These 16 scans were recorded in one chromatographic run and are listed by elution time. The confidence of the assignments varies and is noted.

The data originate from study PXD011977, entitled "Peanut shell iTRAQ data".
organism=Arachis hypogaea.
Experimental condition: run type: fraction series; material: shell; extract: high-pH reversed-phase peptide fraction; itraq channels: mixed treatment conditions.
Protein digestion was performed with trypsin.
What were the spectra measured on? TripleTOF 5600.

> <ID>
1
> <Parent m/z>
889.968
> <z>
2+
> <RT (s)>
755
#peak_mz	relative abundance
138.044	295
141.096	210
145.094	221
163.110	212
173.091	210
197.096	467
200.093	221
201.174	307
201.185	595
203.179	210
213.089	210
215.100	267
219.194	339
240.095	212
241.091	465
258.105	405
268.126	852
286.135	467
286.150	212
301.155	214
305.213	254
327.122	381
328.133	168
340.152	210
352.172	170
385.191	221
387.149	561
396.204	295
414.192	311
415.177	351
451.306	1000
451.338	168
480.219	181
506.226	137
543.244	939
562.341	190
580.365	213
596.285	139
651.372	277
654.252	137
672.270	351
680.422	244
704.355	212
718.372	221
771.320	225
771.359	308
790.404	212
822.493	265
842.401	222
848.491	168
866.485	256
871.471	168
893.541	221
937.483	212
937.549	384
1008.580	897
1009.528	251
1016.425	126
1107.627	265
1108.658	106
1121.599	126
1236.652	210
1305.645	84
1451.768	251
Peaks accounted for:
580.365	y(2)
866.485	y(5)
1008.580	y(7)
1107.627	y(8)
1236.652	y(9)
215.100	b(2)
286.135	b(3)
414.192	b(4)
543.244	b(5)
771.359	b(7)
842.401	b(8)
562.341	y(2)-H2O
848.491	y(5)-H2O
197.096	b(2)-H2O
268.126	b(3)-H2O
387.149	int. QEE
305.213	tag ion
Assignment: [+42.0106]-ATAQEEVAASQAEK[+304.2054] [0.99]

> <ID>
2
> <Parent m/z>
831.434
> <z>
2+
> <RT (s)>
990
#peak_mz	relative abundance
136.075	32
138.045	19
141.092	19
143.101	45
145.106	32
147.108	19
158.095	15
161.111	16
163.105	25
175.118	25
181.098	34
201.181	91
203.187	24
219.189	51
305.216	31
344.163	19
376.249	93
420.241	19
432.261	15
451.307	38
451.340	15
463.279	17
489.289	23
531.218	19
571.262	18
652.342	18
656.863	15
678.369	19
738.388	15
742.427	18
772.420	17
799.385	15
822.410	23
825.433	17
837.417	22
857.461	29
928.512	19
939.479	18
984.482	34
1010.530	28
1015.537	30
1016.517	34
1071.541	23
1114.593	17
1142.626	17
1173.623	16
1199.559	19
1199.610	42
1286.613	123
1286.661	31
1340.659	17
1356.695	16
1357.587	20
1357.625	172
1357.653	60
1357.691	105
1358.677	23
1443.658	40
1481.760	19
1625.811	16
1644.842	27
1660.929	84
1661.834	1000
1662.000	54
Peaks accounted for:
175.118	y(1)
432.261	y(4)
652.342	y(6)
837.417	y(8)
984.482	y(9)
1071.541	y(10)
1199.559	y(12)
1286.613	y(13)
376.249	b(1)
463.279	b(2)
678.369	b(5)
825.433	b(6)
939.479	b(7)
1010.530	b(8)
158.095	y(1)-NH3
822.410	precursor-H2O 2+
136.075	imm. Y
Assignment: [+304.2054]-ASGASFNAYGLSGR [0.99]

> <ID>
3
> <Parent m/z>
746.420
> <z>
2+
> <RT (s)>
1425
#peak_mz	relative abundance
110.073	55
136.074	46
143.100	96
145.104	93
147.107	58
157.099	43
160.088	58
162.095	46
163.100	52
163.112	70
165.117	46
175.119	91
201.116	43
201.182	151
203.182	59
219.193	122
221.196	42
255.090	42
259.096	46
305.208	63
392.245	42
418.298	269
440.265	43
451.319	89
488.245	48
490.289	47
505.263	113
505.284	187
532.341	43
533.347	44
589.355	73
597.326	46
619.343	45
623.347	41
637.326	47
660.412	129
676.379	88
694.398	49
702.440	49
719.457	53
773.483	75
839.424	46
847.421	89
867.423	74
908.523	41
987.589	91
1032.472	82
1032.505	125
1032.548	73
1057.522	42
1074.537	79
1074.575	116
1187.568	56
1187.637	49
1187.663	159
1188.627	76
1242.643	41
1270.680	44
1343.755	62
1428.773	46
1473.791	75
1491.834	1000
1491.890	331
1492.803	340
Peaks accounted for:
175.119	y(1)
505.263	y(5)
847.421	y(9)
1074.537	y(11)
418.298	b(1)
532.341	b(2)
702.440	b(4)
987.589	b(7)
488.245	y(5)-NH3
1057.522	y(11)-NH3
1491.834	precursor
Assignment: [+304.2054]-LNIGGLDVGSSR [0.99]

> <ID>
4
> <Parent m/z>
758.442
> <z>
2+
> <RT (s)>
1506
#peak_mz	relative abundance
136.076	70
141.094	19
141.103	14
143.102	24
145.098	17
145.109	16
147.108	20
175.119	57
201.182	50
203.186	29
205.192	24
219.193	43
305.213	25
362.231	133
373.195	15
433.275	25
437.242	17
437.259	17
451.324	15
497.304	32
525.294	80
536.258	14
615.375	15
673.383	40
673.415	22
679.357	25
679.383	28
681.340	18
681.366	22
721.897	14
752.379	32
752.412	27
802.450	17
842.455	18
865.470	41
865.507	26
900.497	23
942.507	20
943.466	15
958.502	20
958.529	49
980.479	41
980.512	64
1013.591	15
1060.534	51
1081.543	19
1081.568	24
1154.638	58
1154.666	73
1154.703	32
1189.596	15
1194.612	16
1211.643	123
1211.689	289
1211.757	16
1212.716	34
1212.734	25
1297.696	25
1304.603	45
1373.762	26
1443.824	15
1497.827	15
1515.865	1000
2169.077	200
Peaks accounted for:
175.119	y(1)
802.450	y(7)
958.529	y(9)
1154.666	y(11)
362.231	b(1)
615.375	b(4)
900.497	b(7)
1013.591	b(8)
305.213	tag ion
Assignment: [+304.2054]-GPVGVEGLLTNR [0.90]

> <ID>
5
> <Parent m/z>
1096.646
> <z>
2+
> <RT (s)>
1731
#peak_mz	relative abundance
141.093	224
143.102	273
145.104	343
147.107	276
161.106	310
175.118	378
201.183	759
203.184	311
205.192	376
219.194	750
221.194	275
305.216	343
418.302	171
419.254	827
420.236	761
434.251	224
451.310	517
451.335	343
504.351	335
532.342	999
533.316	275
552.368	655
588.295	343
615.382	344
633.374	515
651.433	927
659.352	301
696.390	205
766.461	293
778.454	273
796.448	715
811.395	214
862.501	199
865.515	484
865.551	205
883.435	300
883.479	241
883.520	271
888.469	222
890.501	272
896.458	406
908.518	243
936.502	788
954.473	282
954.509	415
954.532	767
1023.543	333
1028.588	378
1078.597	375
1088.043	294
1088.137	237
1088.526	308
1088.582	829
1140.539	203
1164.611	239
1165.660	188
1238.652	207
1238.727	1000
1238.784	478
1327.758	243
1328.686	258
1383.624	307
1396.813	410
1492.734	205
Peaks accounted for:
451.310	y(1)
552.368	y(2)
651.433	y(3)
766.461	y(4)
865.515	y(5)
1028.588	y(6)
1238.727	y(8)
1396.813	y(10)
419.254	b(1)
532.342	b(2)
796.448	b(4)
883.479	b(5)
954.509	b(6)
615.382	b(3)-H2O
778.454	b(4)-H2O
936.502	b(6)-H2O
504.351	a(2)
Assignment: [+304.2054]-NLTYSAPLYVDVTK[+304.2054] [0.99]

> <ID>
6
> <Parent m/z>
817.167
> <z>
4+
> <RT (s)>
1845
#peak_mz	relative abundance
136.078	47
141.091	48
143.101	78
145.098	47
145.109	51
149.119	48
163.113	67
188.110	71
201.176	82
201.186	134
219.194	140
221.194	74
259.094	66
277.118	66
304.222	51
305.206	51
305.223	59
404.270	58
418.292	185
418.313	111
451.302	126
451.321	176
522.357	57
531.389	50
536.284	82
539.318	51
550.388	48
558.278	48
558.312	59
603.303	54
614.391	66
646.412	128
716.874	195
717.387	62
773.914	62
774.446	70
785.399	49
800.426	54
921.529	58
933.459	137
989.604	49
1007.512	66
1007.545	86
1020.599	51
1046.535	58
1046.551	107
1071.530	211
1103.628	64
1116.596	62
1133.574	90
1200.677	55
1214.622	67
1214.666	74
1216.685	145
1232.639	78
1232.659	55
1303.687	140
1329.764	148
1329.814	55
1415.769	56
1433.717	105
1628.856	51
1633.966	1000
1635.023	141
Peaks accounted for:
451.321	y(1)
522.357	y(2)
800.426	y(4)
1071.530	y(7)
536.284	y(7) 2+
539.318	b(2)
933.459	b(5)
1046.551	b(6)
1133.574	b(7)
1232.659	b(8)
1303.687	b(9)
716.874	b(10) 2+
1007.545	y(7)-CH4SO
1214.666	b(8)-H2O
1628.856	b(12)-H2O
136.078	imm. Y
Assignment: [+304.2054]-AYHEQLSVAEITNSAFEPSSMM[+15.9949]AK[+304.2054] [0.45]; alternatively [+304.2054]-AYHEQLSVAEITNSAFEPSSM[+15.9949]MAK[+304.2054] [0.40]
These differ only in where the modification sits.

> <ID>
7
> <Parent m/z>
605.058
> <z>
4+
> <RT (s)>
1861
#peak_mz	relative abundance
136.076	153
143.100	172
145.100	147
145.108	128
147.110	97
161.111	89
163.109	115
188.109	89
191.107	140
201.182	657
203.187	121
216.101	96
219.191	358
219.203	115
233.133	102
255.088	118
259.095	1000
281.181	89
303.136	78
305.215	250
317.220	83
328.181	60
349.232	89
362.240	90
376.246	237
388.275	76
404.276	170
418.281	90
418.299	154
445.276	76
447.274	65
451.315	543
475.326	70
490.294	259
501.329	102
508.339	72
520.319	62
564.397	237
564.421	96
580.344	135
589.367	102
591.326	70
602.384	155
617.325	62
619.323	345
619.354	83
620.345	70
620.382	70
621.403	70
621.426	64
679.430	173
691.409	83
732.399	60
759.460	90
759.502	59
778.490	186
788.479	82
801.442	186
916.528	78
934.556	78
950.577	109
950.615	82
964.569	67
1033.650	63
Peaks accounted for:
451.315	y(1)
376.246	b(1)
490.294	b(2)
801.442	b(5)-H2O
305.215	tag ion
Assignment: [+304.2054]-ANEISVSAEEEFNIEK[+304.2054] [0.60]; alternatively anything else [0.40]

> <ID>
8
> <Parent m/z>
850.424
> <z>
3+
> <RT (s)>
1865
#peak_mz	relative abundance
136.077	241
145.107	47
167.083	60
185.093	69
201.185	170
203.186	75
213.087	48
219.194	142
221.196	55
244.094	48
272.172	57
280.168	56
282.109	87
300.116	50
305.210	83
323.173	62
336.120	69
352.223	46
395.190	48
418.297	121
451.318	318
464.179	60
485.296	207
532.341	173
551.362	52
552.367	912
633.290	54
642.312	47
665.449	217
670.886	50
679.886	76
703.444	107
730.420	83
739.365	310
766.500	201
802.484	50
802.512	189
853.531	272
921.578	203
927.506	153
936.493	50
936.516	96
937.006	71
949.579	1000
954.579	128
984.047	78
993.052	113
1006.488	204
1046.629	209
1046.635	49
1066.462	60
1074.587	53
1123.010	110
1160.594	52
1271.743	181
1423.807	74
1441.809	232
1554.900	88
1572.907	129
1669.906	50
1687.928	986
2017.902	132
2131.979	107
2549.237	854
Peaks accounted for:
272.172	y(2)
485.296	y(4)
1006.488	y(8)
2017.902	y(17)
418.297	b(1)
532.341	b(2)
2549.237	precursor
136.077	imm. Y
Assignment: [+304.2054]-LNPTAEYFTSDGWYDGRPR [0.90]
Another precursor seems to contribute: [+304.2054]-RLEVFPPQSTLDPSIYGDQTSTITK[+304.2054], charge 4, m/z 851.22; its peaks: y(1) 451.318, y(2) 552.367, y(3) 665.449, b(3) 703.444, y(4) 766.500, b(4) 802.512, y(5) 853.531, b(5) 949.579, y(6) 954.579, b(6) 1046.635, b(8) 1271.743, b(11) 1572.907, b(12) 1687.928

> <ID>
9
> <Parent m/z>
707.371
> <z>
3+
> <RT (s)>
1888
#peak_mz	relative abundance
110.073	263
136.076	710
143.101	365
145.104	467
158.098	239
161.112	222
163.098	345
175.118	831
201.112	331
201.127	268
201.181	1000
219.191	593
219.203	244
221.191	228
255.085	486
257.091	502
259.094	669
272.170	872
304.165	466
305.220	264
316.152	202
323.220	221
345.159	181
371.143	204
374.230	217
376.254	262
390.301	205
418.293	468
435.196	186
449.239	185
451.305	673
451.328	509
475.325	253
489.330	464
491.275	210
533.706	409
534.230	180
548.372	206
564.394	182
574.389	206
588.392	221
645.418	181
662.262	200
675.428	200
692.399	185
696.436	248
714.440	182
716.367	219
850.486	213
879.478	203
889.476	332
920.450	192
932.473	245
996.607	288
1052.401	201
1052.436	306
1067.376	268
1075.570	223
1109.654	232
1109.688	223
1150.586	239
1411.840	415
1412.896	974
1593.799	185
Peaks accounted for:
175.118	y(1)
272.170	y(2)
418.293	b(1)
489.330	b(2)
588.392	b(3)
675.428	b(4)
1075.570	b(8)
390.301	a(1)
Assignment: [+304.2054]-LAVSVDEGISEESIDPR [0.90]

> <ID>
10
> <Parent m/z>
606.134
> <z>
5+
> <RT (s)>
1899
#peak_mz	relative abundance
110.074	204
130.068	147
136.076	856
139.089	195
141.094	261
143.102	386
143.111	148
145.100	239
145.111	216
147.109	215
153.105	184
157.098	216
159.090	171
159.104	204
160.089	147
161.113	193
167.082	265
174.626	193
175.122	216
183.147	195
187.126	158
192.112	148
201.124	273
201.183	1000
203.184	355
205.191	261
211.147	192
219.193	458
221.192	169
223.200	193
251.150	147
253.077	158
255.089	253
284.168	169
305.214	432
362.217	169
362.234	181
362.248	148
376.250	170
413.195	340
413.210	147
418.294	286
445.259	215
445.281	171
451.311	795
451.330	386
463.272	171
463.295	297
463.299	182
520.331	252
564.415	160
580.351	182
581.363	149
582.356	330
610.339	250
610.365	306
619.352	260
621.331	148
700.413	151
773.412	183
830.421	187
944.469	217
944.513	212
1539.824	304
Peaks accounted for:
451.311	y(1)
580.351	y(2)
362.234	b(1)
463.272	b(2)
610.339	b(3)
773.412	b(4)
830.421	b(5)
944.469	b(6)
1539.824	b(8)
445.259	b(2)-H2O
582.356	a(3)
413.195	int. PLSD
136.076	imm. Y
Assignment: [+304.2054]-GTFYGNYK[+304.2054]PLSDIPSVVEK[+304.2054] [0.90]

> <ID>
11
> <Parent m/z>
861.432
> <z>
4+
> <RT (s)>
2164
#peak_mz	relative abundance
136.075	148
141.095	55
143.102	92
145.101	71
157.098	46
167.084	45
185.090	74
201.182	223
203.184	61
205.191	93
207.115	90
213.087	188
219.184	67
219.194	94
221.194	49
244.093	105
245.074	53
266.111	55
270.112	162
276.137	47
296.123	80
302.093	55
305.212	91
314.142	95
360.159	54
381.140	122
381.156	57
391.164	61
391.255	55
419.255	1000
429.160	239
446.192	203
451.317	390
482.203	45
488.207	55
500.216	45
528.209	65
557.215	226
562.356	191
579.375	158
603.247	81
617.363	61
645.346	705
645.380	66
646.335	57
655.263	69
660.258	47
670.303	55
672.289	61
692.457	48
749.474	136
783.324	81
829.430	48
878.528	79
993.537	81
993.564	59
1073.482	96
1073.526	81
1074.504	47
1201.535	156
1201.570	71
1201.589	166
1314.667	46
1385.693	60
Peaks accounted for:
451.317	y(1)
579.375	y(2)
692.457	y(3)
749.474	y(4)
878.528	y(5)
993.564	y(6)
419.255	b(1)
645.346	b(3)
829.430	b(5)
1073.526	b(7)
1201.570	b(8)
1314.667	b(9)
1385.693	b(10)
562.356	y(2)-NH3
391.255	a(1)
617.363	a(3)
157.098	int. PS-CO
185.090	int. PS
213.087	int. PD
244.093	int. DQ
391.164	int. DFQ
429.160	int. PSED
670.303	int. PSEDQI
136.075	imm. Y
305.212	tag ion
Assignment: [+304.2054]-NPEPSEDQIAYEGPDFQDLDEGLQK[+304.2054] [0.99]

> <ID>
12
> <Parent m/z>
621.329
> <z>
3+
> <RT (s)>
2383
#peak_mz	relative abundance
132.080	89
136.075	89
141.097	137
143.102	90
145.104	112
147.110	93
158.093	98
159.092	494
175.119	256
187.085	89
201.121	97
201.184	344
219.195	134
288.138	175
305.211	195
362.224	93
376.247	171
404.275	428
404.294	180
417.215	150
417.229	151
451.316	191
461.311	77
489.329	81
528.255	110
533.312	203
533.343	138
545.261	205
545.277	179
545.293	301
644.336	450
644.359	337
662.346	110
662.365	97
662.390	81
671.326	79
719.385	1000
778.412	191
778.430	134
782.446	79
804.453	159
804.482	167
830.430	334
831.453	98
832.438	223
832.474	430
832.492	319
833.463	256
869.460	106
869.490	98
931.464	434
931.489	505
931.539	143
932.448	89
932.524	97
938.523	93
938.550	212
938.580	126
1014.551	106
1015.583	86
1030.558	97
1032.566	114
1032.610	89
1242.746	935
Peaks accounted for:
175.119	y(1)
417.215	y(3)
545.277	y(4)
644.336	y(5)
830.430	y(6)
931.464	y(7)
1030.558	y(8)
404.275	b(1)
662.365	b(3)
719.385	b(4)
832.474	b(5)
931.539	b(6)
158.093	y(1)-NH3
528.255	y(4)-NH3
644.359	b(3)-H2O
159.092	imm. W
305.211	tag ion
Assignment: [+304.2054]-VEEGLVTWVQQNR [0.99]

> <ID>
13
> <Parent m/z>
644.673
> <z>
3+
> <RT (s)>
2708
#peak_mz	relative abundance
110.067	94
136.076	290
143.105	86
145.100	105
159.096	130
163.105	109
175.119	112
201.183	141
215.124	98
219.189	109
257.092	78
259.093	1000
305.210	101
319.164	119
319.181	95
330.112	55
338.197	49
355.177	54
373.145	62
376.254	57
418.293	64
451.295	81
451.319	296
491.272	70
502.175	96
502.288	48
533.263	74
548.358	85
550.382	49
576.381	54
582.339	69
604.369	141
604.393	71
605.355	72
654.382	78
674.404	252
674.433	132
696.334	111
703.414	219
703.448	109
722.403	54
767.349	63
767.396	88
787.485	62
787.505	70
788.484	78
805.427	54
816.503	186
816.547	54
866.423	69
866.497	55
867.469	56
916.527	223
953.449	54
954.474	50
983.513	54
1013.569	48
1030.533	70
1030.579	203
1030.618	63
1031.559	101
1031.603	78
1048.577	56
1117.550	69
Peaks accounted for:
175.119	y(1)
319.164	y(3)
533.263	y(5)
696.334	y(6)
767.349	y(7)
866.423	y(8)
953.449	y(9)
491.272	b(2)
604.369	b(3)
703.414	b(4)
816.503	b(5)
1048.577	b(7)-H2O
136.076	imm. Y
305.210	tag ion
Assignment: [+304.2054]-EGLVIYSVAYVDGSR [0.90]

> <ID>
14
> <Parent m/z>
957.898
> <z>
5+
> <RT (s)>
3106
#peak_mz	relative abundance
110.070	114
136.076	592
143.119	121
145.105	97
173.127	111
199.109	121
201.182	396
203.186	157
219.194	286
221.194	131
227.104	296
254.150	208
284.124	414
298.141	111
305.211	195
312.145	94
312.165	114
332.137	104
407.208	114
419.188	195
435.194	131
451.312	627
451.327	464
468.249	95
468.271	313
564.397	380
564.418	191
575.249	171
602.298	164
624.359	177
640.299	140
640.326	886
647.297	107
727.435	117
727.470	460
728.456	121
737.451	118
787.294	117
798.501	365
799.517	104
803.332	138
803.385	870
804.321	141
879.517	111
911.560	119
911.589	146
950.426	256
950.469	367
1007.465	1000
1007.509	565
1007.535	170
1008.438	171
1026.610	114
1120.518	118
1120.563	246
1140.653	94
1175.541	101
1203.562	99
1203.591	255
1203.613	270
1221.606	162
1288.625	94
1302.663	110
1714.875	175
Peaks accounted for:
451.312	y(1)
564.397	y(2)
727.470	y(3)
798.501	y(4)
911.589	y(5)
1026.610	y(6)
1140.653	y(7)
1714.875	y(12)
468.271	b(1)
640.326	b(3)
803.385	b(4)
950.469	b(5)
1007.465	b(6)
1120.563	b(7)
1221.606	b(8)
1203.591	b(8)-H2O
1302.663	b(9)-H2O
1120.518	b(18)-H2O 2+
227.104	int. PE
284.124	int. PEG
298.141	int. PEA
435.194	int. PEAH
110.070	imm. H
136.076	imm. Y
305.211	tag ion
Assignment: [+304.2054]-YGDYFGITVAGYPEAHPDVIGSDGLATPEGYQNDLAYLK[+304.2054] [0.90]

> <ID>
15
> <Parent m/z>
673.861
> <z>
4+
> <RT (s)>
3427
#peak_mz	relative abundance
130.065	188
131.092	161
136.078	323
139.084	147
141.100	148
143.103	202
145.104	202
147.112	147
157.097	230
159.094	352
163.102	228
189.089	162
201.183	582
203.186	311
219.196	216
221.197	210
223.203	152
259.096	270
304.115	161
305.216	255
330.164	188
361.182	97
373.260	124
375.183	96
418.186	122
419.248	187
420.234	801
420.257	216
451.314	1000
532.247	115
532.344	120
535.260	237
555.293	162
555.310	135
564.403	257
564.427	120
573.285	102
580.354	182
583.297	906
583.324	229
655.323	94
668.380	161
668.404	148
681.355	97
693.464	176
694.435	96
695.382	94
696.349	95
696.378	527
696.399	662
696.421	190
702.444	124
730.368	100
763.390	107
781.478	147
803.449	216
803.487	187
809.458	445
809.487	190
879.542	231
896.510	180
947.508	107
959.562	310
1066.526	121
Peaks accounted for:
451.314	y(1)
564.403	y(2)
879.542	y(4)
420.234	b(1)
583.297	b(2)
696.378	b(3)
809.458	b(4)
896.510	b(5)
555.310	a(2)
668.380	a(3)
330.164	int. DTL
375.183	int. SSTV
136.078	imm. Y
159.094	imm. W
Assignment: [+304.2054]-DYLLSSTVSDTLDVWELK[+304.2054] [0.90]

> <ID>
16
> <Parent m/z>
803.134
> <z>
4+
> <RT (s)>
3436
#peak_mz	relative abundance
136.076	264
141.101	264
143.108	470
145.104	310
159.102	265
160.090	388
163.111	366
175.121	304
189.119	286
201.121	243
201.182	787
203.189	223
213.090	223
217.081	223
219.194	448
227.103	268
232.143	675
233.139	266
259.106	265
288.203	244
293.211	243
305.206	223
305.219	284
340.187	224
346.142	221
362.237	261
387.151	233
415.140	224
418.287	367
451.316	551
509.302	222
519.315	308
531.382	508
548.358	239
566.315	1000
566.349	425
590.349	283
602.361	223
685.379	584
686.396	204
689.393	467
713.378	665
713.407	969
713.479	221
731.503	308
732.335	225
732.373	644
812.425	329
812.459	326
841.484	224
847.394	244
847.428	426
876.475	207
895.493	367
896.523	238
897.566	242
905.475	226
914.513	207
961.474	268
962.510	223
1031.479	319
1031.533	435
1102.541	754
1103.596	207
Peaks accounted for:
175.121	y(1)
232.143	y(2)
732.373	y(7)
847.394	y(8)
1102.541	y(11)
362.237	b(1)
509.302	b(2)
566.315	b(3)
812.459	b(5)
895.493	b(6)-H2O
Assignment: [+304.2054]-GFGFVTMSSETDMNDAIAALDGQSLDGR [0.90]